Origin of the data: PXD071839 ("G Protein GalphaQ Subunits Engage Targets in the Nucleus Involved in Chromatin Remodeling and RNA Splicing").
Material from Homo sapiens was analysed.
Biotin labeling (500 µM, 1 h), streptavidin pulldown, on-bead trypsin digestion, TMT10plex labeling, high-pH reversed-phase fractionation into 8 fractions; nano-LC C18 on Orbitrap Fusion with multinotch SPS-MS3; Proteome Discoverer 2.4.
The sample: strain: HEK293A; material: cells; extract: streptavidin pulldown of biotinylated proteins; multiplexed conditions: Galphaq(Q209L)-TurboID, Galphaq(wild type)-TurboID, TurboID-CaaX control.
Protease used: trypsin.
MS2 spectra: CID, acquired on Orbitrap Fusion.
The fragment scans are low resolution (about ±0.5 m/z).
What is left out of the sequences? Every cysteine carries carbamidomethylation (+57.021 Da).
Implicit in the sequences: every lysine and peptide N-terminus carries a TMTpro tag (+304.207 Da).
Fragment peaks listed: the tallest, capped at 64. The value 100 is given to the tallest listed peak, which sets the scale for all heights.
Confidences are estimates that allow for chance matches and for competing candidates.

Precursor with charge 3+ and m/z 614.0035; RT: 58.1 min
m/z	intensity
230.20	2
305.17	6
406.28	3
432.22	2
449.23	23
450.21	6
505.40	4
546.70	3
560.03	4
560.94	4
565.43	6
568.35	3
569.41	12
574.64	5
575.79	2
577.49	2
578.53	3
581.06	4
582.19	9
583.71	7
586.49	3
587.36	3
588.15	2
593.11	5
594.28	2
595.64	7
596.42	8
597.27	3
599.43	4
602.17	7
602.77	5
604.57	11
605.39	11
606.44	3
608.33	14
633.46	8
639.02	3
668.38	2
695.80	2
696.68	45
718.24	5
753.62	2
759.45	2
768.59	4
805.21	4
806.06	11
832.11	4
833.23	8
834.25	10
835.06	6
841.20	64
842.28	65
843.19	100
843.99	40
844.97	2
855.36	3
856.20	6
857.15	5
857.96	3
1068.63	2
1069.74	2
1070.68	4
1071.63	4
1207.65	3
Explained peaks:
mz,ion
449.23,y3 +NCR
1207.65,y7
604.57,y7^2
668.38,y8^2 +Q
406.28,b1 +T
505.40,b2 +V
633.46,b3 +Q
639.02,b6^2 +PNK
696.68,b7^2 +D
608.33,precursor-H2O^3
450.21,y3 isotope
Putative IDs:
#1 TVQPNKDNCR, 99%
Modified residues: only the fixed ones
Molecular formula: C64[13C]14H132N20[15N]4O24S
Precursor error: -1.7 ppm
Explained intensity: 20%
Bonds covered: 5 of 9
Protein match: Ras GTPase-activating protein nGAP (RASAL2, Q9UJF2)
Protein positions: 156-165
Taxon: Homo sapiens
Neutral mass: 1838.989 Da
Residues the ladder does not order: P4-K6, N8-R10